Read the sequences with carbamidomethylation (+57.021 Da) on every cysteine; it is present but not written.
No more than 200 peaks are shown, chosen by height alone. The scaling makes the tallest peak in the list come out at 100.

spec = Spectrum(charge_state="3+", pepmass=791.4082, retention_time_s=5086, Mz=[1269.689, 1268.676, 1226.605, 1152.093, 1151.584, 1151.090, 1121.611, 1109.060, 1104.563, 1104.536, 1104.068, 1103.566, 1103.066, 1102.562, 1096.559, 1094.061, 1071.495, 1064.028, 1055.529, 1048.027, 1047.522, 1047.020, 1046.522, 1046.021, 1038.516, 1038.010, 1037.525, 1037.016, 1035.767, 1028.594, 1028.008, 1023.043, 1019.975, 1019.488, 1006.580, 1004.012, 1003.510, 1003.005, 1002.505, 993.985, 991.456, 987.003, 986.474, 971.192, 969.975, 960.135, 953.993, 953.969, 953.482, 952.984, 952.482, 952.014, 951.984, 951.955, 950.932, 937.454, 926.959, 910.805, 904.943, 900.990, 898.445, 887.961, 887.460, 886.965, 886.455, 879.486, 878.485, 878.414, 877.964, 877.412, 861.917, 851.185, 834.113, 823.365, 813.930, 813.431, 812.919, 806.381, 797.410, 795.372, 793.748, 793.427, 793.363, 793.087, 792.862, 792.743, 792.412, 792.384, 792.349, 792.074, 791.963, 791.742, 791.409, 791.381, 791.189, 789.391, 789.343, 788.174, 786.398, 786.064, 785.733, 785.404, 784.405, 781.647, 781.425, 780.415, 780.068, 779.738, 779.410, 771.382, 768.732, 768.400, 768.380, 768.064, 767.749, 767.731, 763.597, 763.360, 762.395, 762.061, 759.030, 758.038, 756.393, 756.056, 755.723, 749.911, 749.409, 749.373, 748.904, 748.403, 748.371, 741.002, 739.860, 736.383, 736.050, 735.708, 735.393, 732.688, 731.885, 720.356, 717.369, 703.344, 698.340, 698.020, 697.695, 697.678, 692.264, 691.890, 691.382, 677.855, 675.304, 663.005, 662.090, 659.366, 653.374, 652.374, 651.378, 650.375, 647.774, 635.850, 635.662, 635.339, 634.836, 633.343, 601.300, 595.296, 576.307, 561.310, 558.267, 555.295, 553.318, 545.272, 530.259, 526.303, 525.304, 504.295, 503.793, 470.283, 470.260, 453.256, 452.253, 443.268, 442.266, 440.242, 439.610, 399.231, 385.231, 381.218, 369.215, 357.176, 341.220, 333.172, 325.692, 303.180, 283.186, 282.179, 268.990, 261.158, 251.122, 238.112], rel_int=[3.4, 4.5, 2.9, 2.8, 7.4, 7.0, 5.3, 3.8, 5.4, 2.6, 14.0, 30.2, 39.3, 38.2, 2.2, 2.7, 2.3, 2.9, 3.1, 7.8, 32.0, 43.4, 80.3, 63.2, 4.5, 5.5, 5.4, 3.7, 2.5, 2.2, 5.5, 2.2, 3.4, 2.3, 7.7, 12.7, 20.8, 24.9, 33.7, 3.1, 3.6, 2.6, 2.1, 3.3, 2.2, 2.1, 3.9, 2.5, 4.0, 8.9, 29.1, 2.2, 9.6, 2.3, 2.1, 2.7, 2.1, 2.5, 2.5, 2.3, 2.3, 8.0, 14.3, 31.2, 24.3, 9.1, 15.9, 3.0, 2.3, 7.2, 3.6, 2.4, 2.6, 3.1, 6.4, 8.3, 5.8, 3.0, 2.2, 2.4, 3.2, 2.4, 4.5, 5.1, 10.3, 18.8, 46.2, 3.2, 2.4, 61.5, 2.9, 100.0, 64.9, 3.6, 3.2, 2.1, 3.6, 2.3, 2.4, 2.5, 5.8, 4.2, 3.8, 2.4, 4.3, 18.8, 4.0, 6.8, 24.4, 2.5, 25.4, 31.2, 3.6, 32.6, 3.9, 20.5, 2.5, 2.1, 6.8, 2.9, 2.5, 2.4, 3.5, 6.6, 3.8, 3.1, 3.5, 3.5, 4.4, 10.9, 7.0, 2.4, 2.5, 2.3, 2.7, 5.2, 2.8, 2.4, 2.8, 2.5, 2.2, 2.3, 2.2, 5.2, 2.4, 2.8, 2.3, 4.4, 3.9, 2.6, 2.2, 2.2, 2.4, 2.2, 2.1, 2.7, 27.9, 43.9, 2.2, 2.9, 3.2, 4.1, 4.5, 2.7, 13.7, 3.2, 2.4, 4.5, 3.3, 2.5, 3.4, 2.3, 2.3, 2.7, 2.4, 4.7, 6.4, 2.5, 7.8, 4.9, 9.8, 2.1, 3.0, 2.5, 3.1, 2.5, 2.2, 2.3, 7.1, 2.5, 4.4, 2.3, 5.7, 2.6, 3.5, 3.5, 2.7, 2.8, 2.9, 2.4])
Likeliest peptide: APVTTMFENIFDKVEPHLQR
P(correct): 0.99
Mods: none
Chemical formula: C107H166N28O31S
Monoisotopic mass: 2371.1995 Da
Intensity explained: 59%
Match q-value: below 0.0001
Order taken from the database: V3-T4, H17-L18, Q19-R20
Peak identities: 791.742 prec+++ iso1 | 791.409 prec+++ | 792.074 prec+++ iso2 | 792.412 prec+++ iso3 | 650.375 y(5) | 1103.066 y(18)++ iso1 | 1102.562 y(18)++ | 1002.505 y(16)++ | 768.064 y(19)+++ iso1 | 768.400 y(19)+++ iso2 | 1103.566 y(18)++ iso2 | 651.378 y(5) iso1 | 768.732 y(19)+++ iso3 | 1003.005 y(16)++ iso1 | 779.410 y(6) | 886.455 y(14)++ | 1003.510 y(16)++ iso2 | 767.731 y(19)+++ | 780.415 y(6) iso1 | 878.485 y(7) | 1104.068 y(18)++ iso3 | 601.300 b(6) | 1004.012 y(16)++ iso3 | 748.403 y(12)++ | 452.253 b(5)-H2O | 951.984 y(15)++ | 879.486 y(7) iso1 | 470.260 b(5) | 1006.580 y(8) | 1151.584 y(19)++ iso1 | 877.412 b(8) | 369.215 b(4) | 748.371 b(7) | 1151.090 y(19)++ | 762.395 y(6)-NH3 | 503.793 y(8)++ | 785.733 prec-H2O+++ iso1 | 812.919 y(13)++ | 325.692 y(5)++ | 1121.611 y(9) | 453.256 b(5)-H2O iso1 | 504.295 y(8)++ iso1 | 561.310 y(9)++ | 634.836 y(10)++ | 1268.676 y(10) | 691.890 y(11)++ iso1 | 341.220 a(4) | 748.904 y(12)++ iso1 | 781.425 y(6) iso2 | 785.404 prec-H2O+++ | 635.339 y(10)++ iso1 | 691.382 y(11)++ | 991.456 b(9) | 861.917 b(15)++ | 749.409 y(12)++ iso2 | 749.373 b(7) iso1 | 553.318 y(4) | 1269.689 y(10) iso1 | 993.985 y(16)-NH3++ | 749.911 y(12)++ iso3 | 442.266 a(5) | 878.414 b(8) iso1 | 1152.093 y(19)++ iso2 | 261.158 int. IF | 1094.061 y(18)-NH3++ | 633.343 y(5)-NH3 | 303.180 y(2) | 1104.536 b(10) | 786.064 prec-H2O+++ iso2 | 357.176 int. ENI | 399.231 y(3)-NH3 | 786.398 prec-H2O+++ iso3 | 797.410 b(14)++ | 969.975 b(17)-H2O++

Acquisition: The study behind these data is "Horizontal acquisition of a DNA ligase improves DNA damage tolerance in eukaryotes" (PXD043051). The origin of the sample is Adineta vaga. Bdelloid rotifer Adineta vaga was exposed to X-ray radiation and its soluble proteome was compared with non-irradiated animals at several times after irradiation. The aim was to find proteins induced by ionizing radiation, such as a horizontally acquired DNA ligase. Experimental condition: material: whole animal soluble protein extract. Digestion: trypsin. Which instrument? timsTOF Pro.